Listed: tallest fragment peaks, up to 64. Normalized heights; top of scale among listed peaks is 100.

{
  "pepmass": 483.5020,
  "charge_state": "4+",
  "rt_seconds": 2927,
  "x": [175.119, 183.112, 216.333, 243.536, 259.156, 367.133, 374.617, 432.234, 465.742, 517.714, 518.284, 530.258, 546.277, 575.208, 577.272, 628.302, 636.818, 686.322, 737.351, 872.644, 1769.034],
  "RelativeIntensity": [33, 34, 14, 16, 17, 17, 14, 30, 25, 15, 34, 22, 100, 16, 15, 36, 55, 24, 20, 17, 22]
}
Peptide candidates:
#1 RFQNINVENIEENRR [highly likely]
Modifications: none | Theoretical neutral mass: 1929.9769 Da | Intensity explained: 62% | Source protein: Fructose-bisphosphate aldolase B (aldob, P53447) | Protein positions: 43-57 | Species: Sparus aurata | Residues whose order the peaks leave open: R1-Q3, N6-V7, N9-R14
Annotation: 175.12 [y1] | 465.74 [y7(2+)] | 530.26 [y8(2+)] | 636.82 [y10(2+)] | 432.23 [b3] | 546.28 [b4] | 686.32 [y5-NH3] | 628.30 [y10-NH3(2+)] | 518.28 [a4]

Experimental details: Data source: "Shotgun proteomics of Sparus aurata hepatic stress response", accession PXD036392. Sample origin: Sparus aurata. Sample conditions: material: liver; trial: overcrowding; time: 54 days. Cleavage enzyme: trypsin. Run on Q Exactive.